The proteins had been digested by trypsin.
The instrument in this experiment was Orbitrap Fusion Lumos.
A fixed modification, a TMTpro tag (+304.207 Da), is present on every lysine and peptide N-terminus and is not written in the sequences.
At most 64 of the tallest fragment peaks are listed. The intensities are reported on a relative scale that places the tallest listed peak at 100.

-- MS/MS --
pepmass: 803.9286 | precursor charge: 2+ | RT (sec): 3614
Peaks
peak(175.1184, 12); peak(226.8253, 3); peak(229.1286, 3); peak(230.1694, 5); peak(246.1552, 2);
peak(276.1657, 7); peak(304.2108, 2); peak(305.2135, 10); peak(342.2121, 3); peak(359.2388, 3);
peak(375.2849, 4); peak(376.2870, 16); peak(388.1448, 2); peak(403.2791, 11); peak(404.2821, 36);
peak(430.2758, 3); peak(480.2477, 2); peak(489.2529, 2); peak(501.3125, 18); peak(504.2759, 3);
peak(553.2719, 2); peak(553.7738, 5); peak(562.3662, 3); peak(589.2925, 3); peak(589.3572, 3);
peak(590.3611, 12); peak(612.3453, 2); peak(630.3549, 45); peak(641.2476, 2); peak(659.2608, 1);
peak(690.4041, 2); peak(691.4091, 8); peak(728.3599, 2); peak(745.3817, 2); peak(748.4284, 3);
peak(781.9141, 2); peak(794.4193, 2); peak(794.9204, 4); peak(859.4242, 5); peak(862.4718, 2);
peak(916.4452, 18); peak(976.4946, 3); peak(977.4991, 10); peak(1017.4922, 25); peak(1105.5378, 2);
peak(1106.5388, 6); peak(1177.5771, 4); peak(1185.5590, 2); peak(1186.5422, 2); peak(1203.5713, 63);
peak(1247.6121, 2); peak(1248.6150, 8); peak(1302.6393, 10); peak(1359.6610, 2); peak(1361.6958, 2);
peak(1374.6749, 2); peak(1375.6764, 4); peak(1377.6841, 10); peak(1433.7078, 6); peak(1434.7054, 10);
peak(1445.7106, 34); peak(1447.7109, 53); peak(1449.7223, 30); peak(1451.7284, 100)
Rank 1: VWTGGGDEAALAR (99%)
PTMs: only the fixed ones | Monoisotopic mass: 1605.8436 Da | Matched intensity: 50% | Cleavages seen: 11 of 12 | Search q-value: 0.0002 | Measured neutral mass: 1605.843 Da
Peak annotations: [(175.1184, "y1+"), (246.1552, "y2+"), (359.2388, "y3+"), (430.2758, "y4+"), (501.3125, "y5+"), (630.3549, "y6+"), (745.3817, "y7+"), (859.4242, "y9+"), (916.4452, "y10+"), (1017.4922, "y11+"), (1203.5713, "y12+"), (404.2821, "b1+"), (590.3611, "b2+"), (691.4091, "b3+"), (748.4284, "b4+"), (862.4718, "b6+"), (977.4991, "b7+"), (1106.5388, "b8+"), (1177.5771, "b9+"), (1248.6150, "b10+"), (1361.6958, "b11+"), (229.1286, "y2-NH3+"), (342.2121, "y3-NH3+"), (612.3453, "y6-H2O+"), (728.3599, "y7-NH3+"), (1185.5590, "y12-H2O+"), (1186.5422, "y12-NH3+"), (376.2870, "a1+"), (562.3662, "a2+"), (794.9204, "precursor-H2O++"), (305.2135, "cleaved tag")]